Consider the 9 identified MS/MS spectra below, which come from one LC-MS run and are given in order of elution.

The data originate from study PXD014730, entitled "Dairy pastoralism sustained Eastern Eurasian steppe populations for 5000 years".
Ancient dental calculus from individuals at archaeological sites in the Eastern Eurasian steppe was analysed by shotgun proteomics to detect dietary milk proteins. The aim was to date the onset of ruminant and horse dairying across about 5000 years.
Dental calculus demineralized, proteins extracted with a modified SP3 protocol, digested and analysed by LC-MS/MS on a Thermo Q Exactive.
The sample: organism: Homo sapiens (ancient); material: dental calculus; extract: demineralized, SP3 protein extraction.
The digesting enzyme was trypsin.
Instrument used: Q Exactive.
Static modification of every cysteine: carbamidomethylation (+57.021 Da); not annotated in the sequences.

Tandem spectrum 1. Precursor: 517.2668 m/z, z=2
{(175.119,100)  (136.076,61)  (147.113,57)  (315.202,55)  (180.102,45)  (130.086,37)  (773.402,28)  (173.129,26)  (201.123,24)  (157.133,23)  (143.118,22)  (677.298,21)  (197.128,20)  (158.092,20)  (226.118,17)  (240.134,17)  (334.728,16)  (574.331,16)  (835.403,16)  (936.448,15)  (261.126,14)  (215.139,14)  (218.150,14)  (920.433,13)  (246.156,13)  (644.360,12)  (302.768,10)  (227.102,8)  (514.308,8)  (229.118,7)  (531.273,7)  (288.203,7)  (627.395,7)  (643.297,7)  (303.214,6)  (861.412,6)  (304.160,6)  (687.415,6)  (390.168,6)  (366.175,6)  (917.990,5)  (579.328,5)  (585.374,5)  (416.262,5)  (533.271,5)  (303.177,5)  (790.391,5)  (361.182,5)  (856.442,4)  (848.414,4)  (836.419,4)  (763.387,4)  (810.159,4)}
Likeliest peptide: LM[Oxidation]ELTDPAK - 0.99
Theoretical neutral mass: 1032.5161 Da
Measured neutral mass: 1032.519 Da
Residues whose order the peaks leave open: T5-D6
Peak annotations:
y1-NH3: 130.086
y1: 147.113
b2-CH4SO: 197.128
y2-NH3: 201.123
y2: 218.150
b2: 261.126
y3: 315.202
b3: 390.168
y5: 531.273
y6: 644.360
y7: 773.402
y8-CH4SO: 856.442
y8: 920.433

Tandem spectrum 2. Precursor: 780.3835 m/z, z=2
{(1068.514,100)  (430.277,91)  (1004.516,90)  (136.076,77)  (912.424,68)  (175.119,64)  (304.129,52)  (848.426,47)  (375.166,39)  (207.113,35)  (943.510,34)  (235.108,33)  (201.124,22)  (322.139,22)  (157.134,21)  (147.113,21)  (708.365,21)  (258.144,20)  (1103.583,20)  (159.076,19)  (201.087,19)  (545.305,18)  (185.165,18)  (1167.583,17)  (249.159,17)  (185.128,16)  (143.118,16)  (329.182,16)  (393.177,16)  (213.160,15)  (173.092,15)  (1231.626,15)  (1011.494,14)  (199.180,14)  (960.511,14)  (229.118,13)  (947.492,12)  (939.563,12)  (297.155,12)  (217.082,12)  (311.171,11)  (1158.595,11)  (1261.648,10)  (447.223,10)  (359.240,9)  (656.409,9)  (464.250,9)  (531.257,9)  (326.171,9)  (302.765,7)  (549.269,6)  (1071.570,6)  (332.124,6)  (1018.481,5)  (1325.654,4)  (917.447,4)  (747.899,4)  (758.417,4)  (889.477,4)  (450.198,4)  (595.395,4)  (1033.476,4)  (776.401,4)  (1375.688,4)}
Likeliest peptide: AYSAVGVGM[Oxidation]YDALAR - 0.99
Theoretical neutral mass: 1558.7450 Da
Measured neutral mass: 1558.752 Da
Residues whose order the peaks leave open: A1-Y2, G8-M9, L13-A14
Peak annotations:
imm Y: 136.076
internal AL-CO: 157.134
internal SA: 159.076
y1: 175.119
internal AL: 185.128
a2: 207.113
b2: 235.108
internal SAV: 258.144
b3-H2O: 304.129
b3: 322.139
y3: 359.240
b4-H2O: 375.166
b4: 393.177
y4: 430.277
b6-H2O: 531.257
y5: 545.305
b6: 549.269
y6: 708.365
y8-CH4SO: 848.426
y8: 912.424
y9-CH4SO: 947.492
y10-CH4SO: 1004.516
y9: 1011.494
y10: 1068.514
y11-CH4SO: 1103.583
y11: 1167.583
y13-CH4SO: 1261.648
y13: 1325.654

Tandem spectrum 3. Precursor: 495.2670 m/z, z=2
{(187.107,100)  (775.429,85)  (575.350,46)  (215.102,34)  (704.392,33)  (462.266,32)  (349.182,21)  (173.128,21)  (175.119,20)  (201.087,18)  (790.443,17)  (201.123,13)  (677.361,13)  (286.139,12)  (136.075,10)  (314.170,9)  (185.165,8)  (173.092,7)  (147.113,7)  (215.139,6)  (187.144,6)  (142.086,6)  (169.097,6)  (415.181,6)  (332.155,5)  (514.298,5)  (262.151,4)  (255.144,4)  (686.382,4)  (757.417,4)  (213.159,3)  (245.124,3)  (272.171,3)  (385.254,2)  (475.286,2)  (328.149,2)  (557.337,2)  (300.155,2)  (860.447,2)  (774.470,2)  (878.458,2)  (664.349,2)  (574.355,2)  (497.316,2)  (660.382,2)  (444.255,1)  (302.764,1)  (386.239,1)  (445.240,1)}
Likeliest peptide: DVAELISSR - 0.99
Theoretical neutral mass: 988.5189 Da
Measured neutral mass: 988.519 Da
Residues whose order the peaks leave open: D1-V2
Peak annotations:
internal AE-CO: 173.092
internal IS-CO: 173.128
y1: 175.119
a2: 187.107
internal AE: 201.087
internal IS: 201.123
b2: 215.102
y2-NH3: 245.124
y2: 262.151
b3: 286.139
internal VAE: 300.155
internal AEL: 314.170
y3-NH3: 332.155
y3: 349.182
b4: 415.181
y4-H2O: 444.255
y4-NH3: 445.240
y4: 462.266
y5-H2O: 557.337
y5: 575.350
y6-H2O: 686.382
y6: 704.392
y7-H2O: 757.417
y7: 775.429

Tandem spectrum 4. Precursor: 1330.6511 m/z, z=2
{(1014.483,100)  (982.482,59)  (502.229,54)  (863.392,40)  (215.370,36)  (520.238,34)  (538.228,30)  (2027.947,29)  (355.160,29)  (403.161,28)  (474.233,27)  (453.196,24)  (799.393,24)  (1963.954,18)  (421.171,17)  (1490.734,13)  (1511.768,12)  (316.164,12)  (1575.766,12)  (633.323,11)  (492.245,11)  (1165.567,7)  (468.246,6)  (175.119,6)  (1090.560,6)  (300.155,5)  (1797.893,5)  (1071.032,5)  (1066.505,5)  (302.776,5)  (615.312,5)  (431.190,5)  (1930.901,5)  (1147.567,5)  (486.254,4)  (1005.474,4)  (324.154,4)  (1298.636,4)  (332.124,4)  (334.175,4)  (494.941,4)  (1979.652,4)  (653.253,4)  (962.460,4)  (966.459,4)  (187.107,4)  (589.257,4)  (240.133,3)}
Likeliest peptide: ADFSVIPPEEPATSEKVPIDSEM[Oxidation]R - 0.90
Theoretical neutral mass: 2659.2687 Da
Measured neutral mass: 2659.288 Da
Residues whose order the peaks leave open: A1-S4, P8-E10, P11-E15, P18-I19, S21-M23
Peak annotations:
y1: 175.119
internal SV: 187.107
internal FSV-H2O: 316.164
internal PPE: 324.154
internal FSV: 334.175
b4-H2O: 403.161
b4: 421.171
internal PPEE: 453.196
y4-CH4SO: 474.233
a5: 492.245
b5-H2O: 502.229
b5: 520.238
y4: 538.228
y5-CH4SO: 589.257
b6-H2O: 615.312
b6: 633.323
y5: 653.253
y7-CH4SO: 799.393
y7: 863.392
y8: 962.460
y18-CH4SO 2+: 982.482
y18-H2O 2+: 1005.474
y18 2+: 1014.483
y19 2+: 1071.032
y9: 1090.560
precursor-CH4SO 2+: 1298.636
y14-CH4SO: 1511.768
y14: 1575.766
b17: 1797.893
y17: 1930.901
y18-CH4SO: 1963.954
y18: 2027.947

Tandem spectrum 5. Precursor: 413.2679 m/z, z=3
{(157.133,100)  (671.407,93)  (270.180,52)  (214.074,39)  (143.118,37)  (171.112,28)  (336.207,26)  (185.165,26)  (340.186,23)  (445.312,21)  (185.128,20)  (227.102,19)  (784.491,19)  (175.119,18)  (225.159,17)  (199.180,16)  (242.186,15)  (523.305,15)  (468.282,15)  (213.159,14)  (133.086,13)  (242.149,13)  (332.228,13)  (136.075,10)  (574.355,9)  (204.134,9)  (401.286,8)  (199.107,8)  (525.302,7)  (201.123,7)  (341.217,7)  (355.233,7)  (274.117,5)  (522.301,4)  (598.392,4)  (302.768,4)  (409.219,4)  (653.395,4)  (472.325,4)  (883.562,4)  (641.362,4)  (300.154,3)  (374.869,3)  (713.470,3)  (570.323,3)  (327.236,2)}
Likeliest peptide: AVALVLPELKGK - 0.99
Theoretical neutral mass: 1236.7806 Da
Measured neutral mass: 1236.782 Da
Residues whose order the peaks leave open: A1-V2, G11-K12
Peak annotations:
a2: 143.118
b2: 171.112
y2: 204.134
b3: 242.149
a4: 327.236
y3: 332.228
y6 2+: 336.207
internal LPE: 340.186
b4: 355.233
y4: 445.312
internal PELK: 468.282
internal PELKG: 525.302
y5: 574.355
y6-H2O: 653.395
y6: 671.407
y7: 784.491
y8: 883.562

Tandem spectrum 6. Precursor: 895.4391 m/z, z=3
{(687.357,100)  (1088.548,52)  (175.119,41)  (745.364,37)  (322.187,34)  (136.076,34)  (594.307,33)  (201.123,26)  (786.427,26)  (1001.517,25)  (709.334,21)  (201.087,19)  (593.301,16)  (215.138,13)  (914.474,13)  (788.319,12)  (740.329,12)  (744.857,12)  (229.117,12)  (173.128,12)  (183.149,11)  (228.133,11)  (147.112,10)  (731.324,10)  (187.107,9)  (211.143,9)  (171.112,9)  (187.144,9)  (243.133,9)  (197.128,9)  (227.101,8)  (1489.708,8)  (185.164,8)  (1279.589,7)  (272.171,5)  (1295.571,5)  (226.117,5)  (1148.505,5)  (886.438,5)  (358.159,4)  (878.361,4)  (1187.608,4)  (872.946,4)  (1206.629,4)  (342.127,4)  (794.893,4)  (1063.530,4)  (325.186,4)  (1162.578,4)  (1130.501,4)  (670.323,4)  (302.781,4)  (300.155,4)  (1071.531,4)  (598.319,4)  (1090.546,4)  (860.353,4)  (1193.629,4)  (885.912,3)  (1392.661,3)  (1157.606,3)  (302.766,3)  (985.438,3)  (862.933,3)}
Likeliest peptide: EVEASKPEDYFTTVSSQVPAGTWR - 0.99
Theoretical neutral mass: 2683.2766 Da
Measured neutral mass: 2683.295 Da
Residues whose order the peaks leave open: E1-V2, A4-D9, P19-W23
Peak annotations:
imm Y: 136.076
y1: 175.119
internal VS: 187.107
internal VP: 197.128
internal EA: 201.087
a2: 201.123
internal PAG: 226.117
internal PE: 227.101
internal QV: 228.133
b2: 229.117
internal VEA: 300.155
internal QVP: 325.186
internal PED: 342.127
b3: 358.159
y11 2+: 594.307
y6-NH3: 670.323
y6: 687.357
b13-H2O 2+: 740.329
y7: 786.427
b16 2+: 885.912
y8: 914.474
b9: 985.438
y9: 1001.517
y10-NH3: 1071.531
y10: 1088.548
b10-H2O: 1130.501
b10: 1148.505
y11: 1187.608
b11: 1295.571

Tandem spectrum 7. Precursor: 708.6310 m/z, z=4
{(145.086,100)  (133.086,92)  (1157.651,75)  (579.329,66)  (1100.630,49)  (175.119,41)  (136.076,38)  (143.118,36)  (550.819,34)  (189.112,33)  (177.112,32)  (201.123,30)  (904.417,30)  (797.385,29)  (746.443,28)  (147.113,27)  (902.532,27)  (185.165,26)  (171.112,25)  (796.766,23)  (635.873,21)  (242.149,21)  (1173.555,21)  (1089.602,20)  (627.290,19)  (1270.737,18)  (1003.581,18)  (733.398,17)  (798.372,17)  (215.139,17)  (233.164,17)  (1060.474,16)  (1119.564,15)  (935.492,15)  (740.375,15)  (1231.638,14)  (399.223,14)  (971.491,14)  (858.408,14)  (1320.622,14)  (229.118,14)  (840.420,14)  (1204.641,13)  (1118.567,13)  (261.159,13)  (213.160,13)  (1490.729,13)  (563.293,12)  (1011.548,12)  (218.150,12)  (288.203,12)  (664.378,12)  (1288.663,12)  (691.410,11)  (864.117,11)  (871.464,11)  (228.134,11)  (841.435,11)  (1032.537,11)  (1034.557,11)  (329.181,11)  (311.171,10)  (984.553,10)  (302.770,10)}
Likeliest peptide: AGISDPDRPTGSFLFLGPTGVGKTELAK - 0.90
Theoretical neutral mass: 2830.4865 Da
Measured neutral mass: 2830.495 Da
Residues whose order the peaks leave open: A1-I3, P6-F15, G20-V21, G22-L26
Peak annotations:
y1: 147.113
y2-NH3: 201.123
y2: 218.150
b3: 242.149
b4-H2O: 311.171
b4: 329.181
y11 2+: 550.819
y12 2+: 579.329
y13 2+: 635.873
y7: 746.443
y23 3+: 796.766
y25 3+: 864.117
y9: 902.532
y10: 1003.581
y11: 1100.630
y12: 1157.651
y13: 1270.737

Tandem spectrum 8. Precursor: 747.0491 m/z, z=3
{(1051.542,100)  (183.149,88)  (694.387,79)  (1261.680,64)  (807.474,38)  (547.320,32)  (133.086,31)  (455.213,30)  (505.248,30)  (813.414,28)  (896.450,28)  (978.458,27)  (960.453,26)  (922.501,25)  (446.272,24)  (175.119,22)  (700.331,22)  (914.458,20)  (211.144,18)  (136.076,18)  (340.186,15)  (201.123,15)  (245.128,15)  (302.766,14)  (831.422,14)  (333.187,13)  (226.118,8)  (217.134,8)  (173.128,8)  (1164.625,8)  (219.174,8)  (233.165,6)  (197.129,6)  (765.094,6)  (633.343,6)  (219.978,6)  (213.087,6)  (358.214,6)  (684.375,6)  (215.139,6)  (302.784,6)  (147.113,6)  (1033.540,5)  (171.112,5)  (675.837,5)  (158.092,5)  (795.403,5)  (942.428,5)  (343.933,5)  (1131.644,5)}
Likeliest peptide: ETDKPFLM[Oxidation]PIEDIFTITGR - 0.99
Theoretical neutral mass: 2238.1242 Da
Measured neutral mass: 2238.125 Da
Residues whose order the peaks leave open: E1-L7, T17-G18
Peak annotations:
y1-NH3: 158.092
y1: 175.119
internal PI-CO: 183.149
internal TI-H2O: 197.129
internal PI: 211.144
b2-H2O: 213.087
internal TI: 215.139
internal PF-CO: 217.134
internal PF: 245.128
y3: 333.187
internal PIE: 340.186
internal PFL: 358.214
y4: 446.272
internal PIED: 455.213
internal PFLM[Oxidation]: 505.248
y5: 547.320
y6: 694.387
b6-H2O: 700.331
y7: 807.474
b7-H2O: 813.414
b7: 831.422
b8-CH4SO: 914.458
y8: 922.501
b8-H2O: 960.453
b8: 978.458
y9-H2O: 1033.540
y9: 1051.542
y10: 1164.625
y11: 1261.680

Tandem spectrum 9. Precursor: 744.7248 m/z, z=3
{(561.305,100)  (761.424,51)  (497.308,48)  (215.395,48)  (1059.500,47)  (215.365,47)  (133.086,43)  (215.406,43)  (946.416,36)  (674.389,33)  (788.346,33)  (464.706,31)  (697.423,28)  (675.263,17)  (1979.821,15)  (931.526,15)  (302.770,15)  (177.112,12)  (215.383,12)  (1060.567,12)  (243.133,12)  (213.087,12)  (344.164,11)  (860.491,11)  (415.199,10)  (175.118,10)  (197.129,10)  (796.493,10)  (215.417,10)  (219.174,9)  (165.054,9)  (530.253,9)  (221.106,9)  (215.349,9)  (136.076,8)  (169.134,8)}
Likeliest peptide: M[Oxidation]SDPDLITGIIEAVSIPVM[Oxidation]AK - 0.99
Theoretical neutral mass: 2231.1429 Da
Measured neutral mass: 2231.153 Da
Residues whose order the peaks leave open: M1-L6, T8-G9, P17-K21
Peak annotations:
internal PV-CO: 169.134
internal PV: 197.129
internal DP: 213.087
internal IE: 243.133
internal PVM[Oxidation]: 344.164
internal PVM[Oxidation]A: 415.199
y5-CH4SO: 497.308
y5: 561.305
y6: 674.389
b6: 675.263
y7-CH4SO: 697.423
y7: 761.424
b7: 788.346
y8-CH4SO: 796.493
y8: 860.491
y9: 931.526
b9: 946.416
b10: 1059.500
y10: 1060.567